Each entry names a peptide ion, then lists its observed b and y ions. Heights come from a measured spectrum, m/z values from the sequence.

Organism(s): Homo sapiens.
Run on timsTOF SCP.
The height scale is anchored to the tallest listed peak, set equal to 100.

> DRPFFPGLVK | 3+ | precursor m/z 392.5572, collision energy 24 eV
- 369.19 (63) <b3>
- 416.29 (80) <y4>
- 513.34 (100) <y5>
- 516.26 (68) <b4>
- 663.32 (100) <b5>

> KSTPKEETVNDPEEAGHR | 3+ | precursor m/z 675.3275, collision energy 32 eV
- 317.18 (100) <b3>
- 398.19 (97) <y7(2+)>
- 451.23 (65) <b8(2+)>
- 500.77 (83) <b9(2+)>
- 512.73 (93) <y9(2+)>
- 557.79 (75) <b10(2+)>
- 569.28 (41) <y5>
- 615.30 (100) <b11(2+)>
- 677.31 (81) <y12(2+)>
- 698.32 (65) <y6>
- 795.37 (49) <y7>
- 854.40 (68) <y15(2+)>
- 901.46 (46) <b8>
- 910.40 (47) <y8>
- 1024.44 (26) <y9>
- 1114.57 (41) <b10>

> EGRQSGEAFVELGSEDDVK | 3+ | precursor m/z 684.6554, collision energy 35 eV
- 246.18 (24) <y2>
- 361.21 (36) <y3>
- 372.67 (47) <b7(2+)>
- 375.17 (52) <y7(2+)>
- 408.19 (79) <b8(2+)>
- 431.71 (48) <y8(2+)>
- 476.24 (32) <y4>
- 481.72 (72) <b9(2+)>
- 496.23 (42) <y9(2+)>
- 531.25 (38) <b10(2+)>
- 558.26 (17) <b5>
- 595.78 (31) <b11(2+)>
- 605.28 (30) <y5>
- 615.28 (33) <b6>
- 680.83 (26) <b13(2+)>
- 692.31 (52) <y6>
- 744.33 (38) <b7>
- 749.33 (43) <y7>
- 815.36 (100) <b8>
- 862.42 (75) <y8>
- 933.45 (39) <y17(2+)>
- 962.43 (51) <b9>
- 991.46 (37) <y9>
- 1061.50 (19) <b10>
- 1090.53 (30) <y10>
- 1190.54 (17) <b11>
- 1303.63 (17) <b12>

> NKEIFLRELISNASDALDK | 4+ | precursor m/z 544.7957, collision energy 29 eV
- 262.14 (72) <y2>
- 324.66 (62) <y6(2+)>
- 372.19 (58) <b3>
- 375.22 (43) <y3>
- 446.26 (37) <y4>
- 515.79 (59) <b8(2+)>
- 561.29 (40) <y5>
- 572.33 (68) <b9(2+)>
- 628.87 (67) <b10(2+)>
- 648.32 (100) <y6>
- 672.39 (65) <b11(2+)>
- 719.36 (24) <y7>
- 729.41 (59) <b12(2+)>
- 1015.53 (13) <b18(2+)>

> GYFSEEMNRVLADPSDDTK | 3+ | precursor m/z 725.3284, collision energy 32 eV
- 363.19 (33) <y3>
- 368.16 (44) <b3>
- 455.19 (53) <b4>
- 478.21 (70) <y4>
- 530.76 (70) <y10(2+)>
- 557.73 (71) <b9(2+)>
- 584.24 (48) <b5>
- 607.27 (53) <b10(2+)>
- 608.81 (54) <y11(2+)>
- 662.30 (56) <y6>
- 663.81 (72) <b11(2+)>
- 665.83 (48) <y12(2+)>
- 699.33 (53) <b12(2+)>
- 731.35 (55) <y13(2+)>
- 756.84 (65) <b13(2+)>
- 777.33 (36) <y7>
- 795.88 (71) <y14(2+)>
- 805.37 (67) <b14(2+)>
- 844.32 (30) <b7>
- 848.36 (58) <y8>
- 860.40 (100) <y15(2+)>
- 903.91 (79) <y16(2+)>
- 961.45 (44) <y9>
- 977.45 (67) <y17(2+)>

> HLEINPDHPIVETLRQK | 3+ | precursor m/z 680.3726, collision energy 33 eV
- 251.15 (61) <b2>
- 380.19 (62) <b3>
- 410.20 (33) <b7(2+)>
- 431.27 (46) <y3>
- 478.73 (72) <b8(2+)>
- 493.28 (100) <b4>
- 527.26 (72) <b9(2+)>
- 542.33 (73) <y9(2+)>
- 544.36 (73) <y4>
- 583.80 (66) <b10(2+)>
- 607.32 (28) <b5>
- 610.86 (51) <y10(2+)>
- 633.34 (80) <b11(2+)>
- 716.90 (47) <y12(2+)>
- 773.92 (41) <y13(2+)>
- 774.45 (44) <y6>
- 819.40 (55) <b7>
- 873.52 (62) <y7>
- 894.98 (39) <y15(2+)>
- 951.53 (51) <y16(2+)>
- 956.46 (42) <b8>
- 986.60 (55) <y8>
- 1083.65 (27) <y9>

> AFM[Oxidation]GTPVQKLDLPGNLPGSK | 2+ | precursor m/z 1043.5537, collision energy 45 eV
- 388.22 (100) <y4>
- 524.22 (57) <b5>
- 769.42 (61) <y8>
- 882.50 (20) <y9>
- 997.53 (24) <y10>
- 1317.69 (66) <b12>
- 1471.76 (8) <b14>

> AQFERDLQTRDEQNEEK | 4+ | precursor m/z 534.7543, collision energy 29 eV
- 276.16 (58) <y2>
- 405.20 (42) <y3>
- 519.24 (43) <y4>
- 574.76 (86) <y9(2+)>
- 638.79 (100) <y10(2+)>
- 647.30 (72) <y5>
- 695.33 (6) <y11(2+)>
- 747.34 (52) <b6>
- 752.85 (23) <y12(2+)>
- 776.34 (24) <y6>
- 809.38 (23) <b13(2+)>
- 830.90 (31) <y13(2+)>
- 860.43 (64) <b7>
- 866.41 (40) <b14(2+)>
- 895.42 (33) <y14(2+)>